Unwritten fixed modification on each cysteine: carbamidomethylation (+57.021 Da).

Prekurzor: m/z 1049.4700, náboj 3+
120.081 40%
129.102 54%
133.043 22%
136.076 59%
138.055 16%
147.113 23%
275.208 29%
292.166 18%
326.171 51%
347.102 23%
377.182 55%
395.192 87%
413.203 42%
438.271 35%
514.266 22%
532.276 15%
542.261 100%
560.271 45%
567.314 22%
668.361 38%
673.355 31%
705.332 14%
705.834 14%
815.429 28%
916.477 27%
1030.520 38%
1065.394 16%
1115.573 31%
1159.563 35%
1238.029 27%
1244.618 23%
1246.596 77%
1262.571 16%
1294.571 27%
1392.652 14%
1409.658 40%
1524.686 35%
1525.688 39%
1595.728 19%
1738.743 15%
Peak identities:
m/z 120.08: imm F
m/z 129.10: y1-H2O
m/z 133.04: imm C(cam)
m/z 136.08: imm Y
m/z 147.11: y1
m/z 275.21: y2
m/z 292.17: internal YK
m/z 326.17: b3
m/z 347.10: internal CAD
m/z 395.19: b4-H2O
m/z 413.20: b4
m/z 438.27: y3
m/z 532.28: a5
m/z 542.26: b5-H2O
m/z 560.27: b5
m/z 567.31: y4
m/z 668.36: y5
m/z 673.36: b6
m/z 705.33: y11++
m/z 705.83: y11++ iso1
m/z 815.43: y6
m/z 916.48: y7
m/z 1030.52: y8
m/z 1115.57: b10
m/z 1159.56: y9
m/z 1244.62: b11
m/z 1246.60: y10
m/z 1409.66: y11
m/z 1524.69: y12
m/z 1525.69: y12 iso1
m/z 1595.73: y13
Interpretation: (pyro)-QLTSFIEKGQEM(ox)CADYSENTFTEYKK
Assignment confidence: confident
Modified residues: cyclisation to pyroglutamate on the N-terminus and oxidation on M12
Elemental formula: C137H204N32O49S2
Matched intensity: 85%
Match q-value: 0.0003
Protein: Vitamin D-binding protein (Gc, P21614)
Organism: Mus musculus
Precursor neutral mass: 3145.388 Da

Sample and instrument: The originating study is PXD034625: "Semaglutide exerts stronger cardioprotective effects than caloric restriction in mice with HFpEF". Source species: Mus musculus. Aged female mice were fed a high-fat diet with angiotensin II infusion to model HFpEF, then treated with semaglutide, vehicle or pair feeding, and compared with chow controls. Left ventricle and plasma proteomes were measured. Sample conditions: material: blood plasma. Digested with trypsin. Fragmentation mode: HCD.